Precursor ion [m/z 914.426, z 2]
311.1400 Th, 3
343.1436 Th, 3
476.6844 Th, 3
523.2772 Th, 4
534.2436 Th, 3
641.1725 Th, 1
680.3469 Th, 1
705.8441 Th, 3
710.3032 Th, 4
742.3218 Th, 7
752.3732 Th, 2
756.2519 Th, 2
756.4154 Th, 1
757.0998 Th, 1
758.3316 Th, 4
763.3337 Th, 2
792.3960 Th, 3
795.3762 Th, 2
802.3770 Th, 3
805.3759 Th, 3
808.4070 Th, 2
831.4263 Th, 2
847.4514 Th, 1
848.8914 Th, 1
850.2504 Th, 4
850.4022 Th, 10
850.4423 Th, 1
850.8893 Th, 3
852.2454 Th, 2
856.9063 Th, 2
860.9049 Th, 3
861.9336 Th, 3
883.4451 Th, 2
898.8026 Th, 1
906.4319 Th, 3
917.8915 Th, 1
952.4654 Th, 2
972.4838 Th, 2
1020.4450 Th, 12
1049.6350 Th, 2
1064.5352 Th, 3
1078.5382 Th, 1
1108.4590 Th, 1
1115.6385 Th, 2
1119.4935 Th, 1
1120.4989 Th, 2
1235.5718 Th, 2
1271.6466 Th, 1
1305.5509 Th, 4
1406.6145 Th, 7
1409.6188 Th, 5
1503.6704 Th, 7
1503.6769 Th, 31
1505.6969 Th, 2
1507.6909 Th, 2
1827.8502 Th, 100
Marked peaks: 710.3032 (y6), 1020.4450 (y8), 1119.4935 (y9), 1305.5509 (y11), 1406.6145 (y12), 1503.6769 (y13), 850.4022 (y15++), 523.2772 (b5), 808.4070 (b8)
First choice: (cam)-APVPTGEVYFADSFDR
Confidence in the match: 40%

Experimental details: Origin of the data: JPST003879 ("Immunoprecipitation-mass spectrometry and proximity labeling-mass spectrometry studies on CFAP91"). Sampled organism(s): Mus musculus. Protease used: trypsin.